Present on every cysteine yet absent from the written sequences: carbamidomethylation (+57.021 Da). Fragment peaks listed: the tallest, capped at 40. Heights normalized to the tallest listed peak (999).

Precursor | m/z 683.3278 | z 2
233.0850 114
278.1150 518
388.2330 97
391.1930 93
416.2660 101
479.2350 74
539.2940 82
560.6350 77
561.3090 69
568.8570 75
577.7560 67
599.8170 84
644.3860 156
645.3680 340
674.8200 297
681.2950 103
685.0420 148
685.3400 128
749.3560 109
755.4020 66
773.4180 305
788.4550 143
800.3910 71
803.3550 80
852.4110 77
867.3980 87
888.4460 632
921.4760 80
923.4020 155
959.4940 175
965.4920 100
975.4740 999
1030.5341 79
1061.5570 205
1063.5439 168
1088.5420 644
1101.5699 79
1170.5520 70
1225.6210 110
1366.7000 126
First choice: YNISDEIDQLR
Reliability: 0.90
Competing matches: n/a
Elemental formula: C58H92N16O22
Precursor mass error: -11.8 ppm
Share of listed intensity explained: 52%
Cleavages seen: 5 of 10
From protein: TonB-linked outer membrane protein, SusC/RagA family (SAMN05444388_11728, A0A1M5VF23)
Taxon: Flavobacterium johnsoniae
Observed mass: 1364.641 Da
Stretches of unproven order: Y1-N2, E6-D8, Q9-R11
Annotation:
b2: 278.1150
b3: 391.1930
y3: 416.2660
y8-H2O 2+: 479.2350
p-NH3 2+: 674.8200
y6-H2O: 755.4020
y6: 773.4180
y7: 888.4460
y8: 975.4740
y9: 1088.5420

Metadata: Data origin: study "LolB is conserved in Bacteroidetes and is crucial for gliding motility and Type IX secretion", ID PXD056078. The material is from Flavobacterium johnsoniae. Proteolysis: trypsin. Data were collected on timsTOF Pro.